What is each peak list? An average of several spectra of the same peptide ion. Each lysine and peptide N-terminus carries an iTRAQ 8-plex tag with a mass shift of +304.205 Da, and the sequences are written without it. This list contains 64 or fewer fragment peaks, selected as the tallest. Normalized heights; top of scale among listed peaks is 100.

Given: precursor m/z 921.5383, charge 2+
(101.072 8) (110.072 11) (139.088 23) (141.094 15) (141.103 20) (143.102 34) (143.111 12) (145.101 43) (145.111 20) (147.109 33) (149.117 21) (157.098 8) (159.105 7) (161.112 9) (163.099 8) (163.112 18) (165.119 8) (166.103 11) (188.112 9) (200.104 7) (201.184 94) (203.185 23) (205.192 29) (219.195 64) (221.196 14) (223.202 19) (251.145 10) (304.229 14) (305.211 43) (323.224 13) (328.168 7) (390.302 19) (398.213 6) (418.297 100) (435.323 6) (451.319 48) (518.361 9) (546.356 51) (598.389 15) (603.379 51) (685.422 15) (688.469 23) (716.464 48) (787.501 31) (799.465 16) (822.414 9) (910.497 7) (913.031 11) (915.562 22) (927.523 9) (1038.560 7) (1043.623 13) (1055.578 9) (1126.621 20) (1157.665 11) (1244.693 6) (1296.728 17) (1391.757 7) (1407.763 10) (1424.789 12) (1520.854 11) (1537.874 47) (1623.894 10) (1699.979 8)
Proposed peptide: LQGIAQQNSFK
Match confidence: 99%
Modifications: only the fixed ones | Monoisotopic mass: 1841.0621 Da | Residues whose order the peaks leave open: none
Peak labels: 451.319 (y1) | 598.389 (y2) | 685.422 (y3) | 799.465 (y4) | 927.523 (y5) | 1055.578 (y6) | 1126.621 (y7) | 1296.728 (y9) | 1424.789 (y10) | 418.297 (b1) | 546.356 (b2) | 603.379 (b3) | 716.464 (b4) | 787.501 (b5) | 915.562 (b6) | 1043.623 (b7) | 1157.665 (b8) | 1244.693 (b9) | 1391.757 (b10) | 910.497 (y5-NH3) | 1038.560 (y6-NH3) | 1407.763 (y10-NH3) | 390.302 (a1) | 518.361 (a2) | 688.469 (a4) | 913.031 (p-NH3²⁺) | 200.104 (internal AQ) | 328.168 (internal AQQ) | 101.072 (immonium Q) | 305.211 (cleaved tag)

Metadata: Species sampled: Escherichia coli. The fragmentation method was HCD.